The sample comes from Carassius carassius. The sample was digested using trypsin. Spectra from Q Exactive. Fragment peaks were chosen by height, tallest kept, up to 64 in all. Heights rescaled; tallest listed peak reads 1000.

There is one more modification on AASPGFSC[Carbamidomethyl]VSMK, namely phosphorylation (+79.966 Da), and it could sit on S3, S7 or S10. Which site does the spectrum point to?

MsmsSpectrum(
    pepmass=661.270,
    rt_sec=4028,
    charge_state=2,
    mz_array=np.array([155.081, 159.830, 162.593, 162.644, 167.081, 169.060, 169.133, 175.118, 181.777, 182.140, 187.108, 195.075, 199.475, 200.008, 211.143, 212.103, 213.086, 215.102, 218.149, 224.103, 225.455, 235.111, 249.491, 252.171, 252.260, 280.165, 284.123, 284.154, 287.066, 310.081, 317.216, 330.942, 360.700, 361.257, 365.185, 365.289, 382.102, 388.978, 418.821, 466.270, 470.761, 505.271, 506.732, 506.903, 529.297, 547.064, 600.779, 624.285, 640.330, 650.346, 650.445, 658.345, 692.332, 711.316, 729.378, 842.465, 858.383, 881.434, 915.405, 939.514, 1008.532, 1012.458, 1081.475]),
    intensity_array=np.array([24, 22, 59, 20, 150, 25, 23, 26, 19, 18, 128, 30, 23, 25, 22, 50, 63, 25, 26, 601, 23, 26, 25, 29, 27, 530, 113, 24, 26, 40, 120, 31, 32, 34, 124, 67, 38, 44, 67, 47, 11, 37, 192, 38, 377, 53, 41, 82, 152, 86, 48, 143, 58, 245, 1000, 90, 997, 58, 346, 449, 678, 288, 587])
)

It sits on S3: AAS[Phospho]PGFSC[Carbamidomethyl]VSMK. The modification must be on S3, not on S7, to fit y7 at 858.383, y8 at 915.405 and y9 at 1012.458. y7 at 858.383, y8 at 915.405 and y9 at 1012.458 can be explained by S3 but not by S10.

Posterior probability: 0.99
Peak labels:
ion	m/z
y3	365.19
y5	624.29
y6	711.32
y7	858.38
y8	915.41
y9	1012.46
y9^2+	506.73
b3	310.08
y10-H3PO4	1081.48
b3-H3PO4	212.10